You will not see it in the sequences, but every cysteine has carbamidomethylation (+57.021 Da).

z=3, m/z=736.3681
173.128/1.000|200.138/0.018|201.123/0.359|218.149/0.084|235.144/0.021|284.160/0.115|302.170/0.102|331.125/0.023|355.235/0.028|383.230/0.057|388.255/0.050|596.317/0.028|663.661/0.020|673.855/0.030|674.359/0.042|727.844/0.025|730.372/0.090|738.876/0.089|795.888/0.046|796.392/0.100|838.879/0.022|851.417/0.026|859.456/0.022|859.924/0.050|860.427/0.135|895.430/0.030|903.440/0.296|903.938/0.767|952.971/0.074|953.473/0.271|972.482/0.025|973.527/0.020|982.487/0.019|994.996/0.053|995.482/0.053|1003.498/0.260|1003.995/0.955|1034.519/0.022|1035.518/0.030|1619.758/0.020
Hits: unassigned
Neutral mass: 2206.082 Da

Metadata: The specimen is from Cricetulus griseus. The sample: strain: CHO-K1 (monoclonal antibody producing); material: cells; medium: SFM-II; treatment: temperature shift to 31 °C. Enzyme: trypsin. Fragmentation: HCD; instrument: Orbitrap Eclipse.